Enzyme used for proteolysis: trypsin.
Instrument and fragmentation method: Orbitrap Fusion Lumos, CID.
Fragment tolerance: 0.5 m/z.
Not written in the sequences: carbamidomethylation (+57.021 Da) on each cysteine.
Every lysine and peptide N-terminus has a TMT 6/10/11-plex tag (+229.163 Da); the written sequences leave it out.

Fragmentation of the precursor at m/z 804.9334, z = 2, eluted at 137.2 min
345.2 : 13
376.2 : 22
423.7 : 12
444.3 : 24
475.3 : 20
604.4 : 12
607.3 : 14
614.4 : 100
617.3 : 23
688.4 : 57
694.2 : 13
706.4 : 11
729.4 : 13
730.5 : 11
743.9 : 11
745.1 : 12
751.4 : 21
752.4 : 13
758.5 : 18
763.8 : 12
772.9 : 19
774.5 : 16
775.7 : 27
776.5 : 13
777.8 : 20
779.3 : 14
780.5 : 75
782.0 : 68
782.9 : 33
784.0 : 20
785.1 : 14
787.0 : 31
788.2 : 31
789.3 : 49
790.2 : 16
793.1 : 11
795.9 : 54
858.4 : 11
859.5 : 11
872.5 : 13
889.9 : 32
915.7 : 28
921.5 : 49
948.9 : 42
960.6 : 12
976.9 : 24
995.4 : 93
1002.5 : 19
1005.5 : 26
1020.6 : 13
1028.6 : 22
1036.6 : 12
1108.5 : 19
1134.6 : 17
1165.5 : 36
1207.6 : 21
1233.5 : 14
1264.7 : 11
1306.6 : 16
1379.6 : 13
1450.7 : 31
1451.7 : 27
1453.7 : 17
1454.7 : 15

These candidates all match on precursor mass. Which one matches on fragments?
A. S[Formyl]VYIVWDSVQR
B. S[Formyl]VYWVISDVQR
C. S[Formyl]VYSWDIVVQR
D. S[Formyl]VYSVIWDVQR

(C)

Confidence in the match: 0.90
Peak assignments: 345.2 b1 | 444.3 b2 | 607.3 b3 | 614.4 y5 | 694.2 b4 | 729.4 y6 | 795.9 precursor-H2O++ | 995.4 b6 | 1002.5 y8 | 1108.5 b7 | 1165.5 y9 | 1207.6 b8 | 1264.7 y10 | 1306.6 b9